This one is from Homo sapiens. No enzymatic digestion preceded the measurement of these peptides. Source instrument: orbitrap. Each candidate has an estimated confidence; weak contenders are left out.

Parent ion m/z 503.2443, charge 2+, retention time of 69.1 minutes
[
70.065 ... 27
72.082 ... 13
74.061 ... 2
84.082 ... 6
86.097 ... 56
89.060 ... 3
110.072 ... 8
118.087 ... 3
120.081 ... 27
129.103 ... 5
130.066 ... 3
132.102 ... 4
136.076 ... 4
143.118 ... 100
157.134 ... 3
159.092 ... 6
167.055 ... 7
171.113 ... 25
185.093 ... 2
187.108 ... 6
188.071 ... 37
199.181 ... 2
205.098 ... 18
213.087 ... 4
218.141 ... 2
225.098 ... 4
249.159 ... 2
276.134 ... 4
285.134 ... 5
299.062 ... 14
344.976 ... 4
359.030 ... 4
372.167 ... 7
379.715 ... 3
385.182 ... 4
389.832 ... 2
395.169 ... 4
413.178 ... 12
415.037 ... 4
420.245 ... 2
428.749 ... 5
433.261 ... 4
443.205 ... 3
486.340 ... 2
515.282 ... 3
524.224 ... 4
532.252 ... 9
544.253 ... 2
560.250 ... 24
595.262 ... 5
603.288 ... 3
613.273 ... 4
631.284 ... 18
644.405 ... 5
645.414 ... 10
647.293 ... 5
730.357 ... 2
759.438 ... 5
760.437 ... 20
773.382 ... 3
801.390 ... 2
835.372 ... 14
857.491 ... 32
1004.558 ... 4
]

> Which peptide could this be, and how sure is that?
GLSTSHFAW
Reliability: 0.98

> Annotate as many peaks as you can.
y1	205.098
y2	276.134
y5	647.293
y7	835.372
b2	171.113
b7	730.357
b8	801.390
a2	143.118
internal SH	225.098
internal HF	285.134
internal SHF	372.167
internal STSH	413.178
internal SHFA	443.205
imm T	74.061
imm L/I	86.097
imm H	110.072
imm F	120.081
imm W	159.092

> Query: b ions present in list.
b2, b7 and b8.

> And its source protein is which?
DmX-like protein 1 (DMXL1, Q9Y485), residues 1568 to 1576.

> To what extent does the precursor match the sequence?
Taking 503.2431 as the calculated m/z, the error equals +2.5 ppm.